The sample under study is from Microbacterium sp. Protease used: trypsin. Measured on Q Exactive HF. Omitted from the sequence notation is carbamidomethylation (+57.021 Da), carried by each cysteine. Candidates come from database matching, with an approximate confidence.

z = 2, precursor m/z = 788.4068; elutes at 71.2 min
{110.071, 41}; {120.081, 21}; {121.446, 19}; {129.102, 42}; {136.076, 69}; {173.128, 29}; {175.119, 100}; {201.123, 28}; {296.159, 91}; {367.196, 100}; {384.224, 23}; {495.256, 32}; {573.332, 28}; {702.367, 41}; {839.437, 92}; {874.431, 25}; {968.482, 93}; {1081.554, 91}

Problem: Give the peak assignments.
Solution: 175.119 is y_1 +R | 573.332 is y_5 | 702.367 is y_6 +E | 839.437 is y_7 +H | 968.482 is y_8 +E | 1081.554 is y_9 +L | 296.159 is b_3 +(-17.03)-QAL | 367.196 is b_4 +A | 495.256 is b_5 +Q | 874.431 is b_8 +LEH | 384.224 is internal ALAQ | 110.071 is H immonium

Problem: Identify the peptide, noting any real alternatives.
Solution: (-17.03)-QALAQLEHEGLVER
Estimated probability: 99%

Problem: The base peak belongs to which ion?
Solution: m/z 367.196: b_4, the first 4 residues (QALA), charge 1+.